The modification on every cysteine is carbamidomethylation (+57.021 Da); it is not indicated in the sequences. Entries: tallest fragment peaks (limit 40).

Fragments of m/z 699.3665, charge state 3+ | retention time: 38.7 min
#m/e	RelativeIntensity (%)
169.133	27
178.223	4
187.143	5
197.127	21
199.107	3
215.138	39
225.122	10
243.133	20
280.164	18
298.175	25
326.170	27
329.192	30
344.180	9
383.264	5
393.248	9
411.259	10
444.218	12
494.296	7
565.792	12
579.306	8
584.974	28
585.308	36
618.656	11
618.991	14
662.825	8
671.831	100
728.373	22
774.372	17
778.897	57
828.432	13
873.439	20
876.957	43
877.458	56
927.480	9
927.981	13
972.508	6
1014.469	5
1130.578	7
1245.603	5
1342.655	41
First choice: EITPVTLPDGTVVSKDDGPR (99%)
Modifications: none
Monoisotopic mass: 2095.0797 Da
Error: -1.0 ppm
Explained intensity: 95%
Bonds covered: 13 of 19
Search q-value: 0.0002
Protein: Beta-ketoadipyl CoA thiolase (MSMEG_5273, A0R2Y1)
Organism: Mycolicibacterium smegmatis
Precursor neutral mass: 2095.078 Da
What each peak is: [(671.831, "y13++"), (778.897, "y15++"), (877.458, "y17++ isotope"), (876.957, "y17++"), (1342.655, "y13"), (215.138, "a2"), (585.308, "y17+++ isotope"), (329.192, "y3"), (584.974, "y17+++"), (326.170, "b3-H2O"), (169.133, "int(PV-CO)"), (298.175, "int(TPV)"), (728.373, "y14++"), (197.127, "int(PV)"), (243.133, "b2"), (873.439, "y8"), (280.164, "int(TPV-H2O)"), (774.372, "y7"), (618.991, "y18+++ isotope"), (828.432, "y16++"), (927.981, "y18++ isotope"), (565.792, "y11++"), (444.218, "y4"), (618.656, "y18+++"), (225.122, "b2-H2O"), (411.259, "int(ITPV)"), (927.480, "y18++"), (344.180, "b3"), (662.825, "y13-H2O++"), (1130.578, "y11"), (972.508, "y9"), (1245.603, "y12"), (199.107, "int(TP)")]

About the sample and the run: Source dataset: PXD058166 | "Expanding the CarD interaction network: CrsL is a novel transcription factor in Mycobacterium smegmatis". Species of origin: Mycolicibacterium smegmatis. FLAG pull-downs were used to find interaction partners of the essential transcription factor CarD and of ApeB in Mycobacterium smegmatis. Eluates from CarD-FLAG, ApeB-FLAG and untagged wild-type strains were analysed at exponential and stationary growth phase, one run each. Recorded for this sample: material: cells; genotype: wild type (untagged); time: stationary phase (24 h); medium: Middlebrook 7H9 with 0.2% glycerol and 0.05% Tween 80; extract: anti-FLAG immunoprecipitation eluate. The peptides result from digestion with trypsin. Instrument: Orbitrap Fusion Lumos; fragmentation: HCD.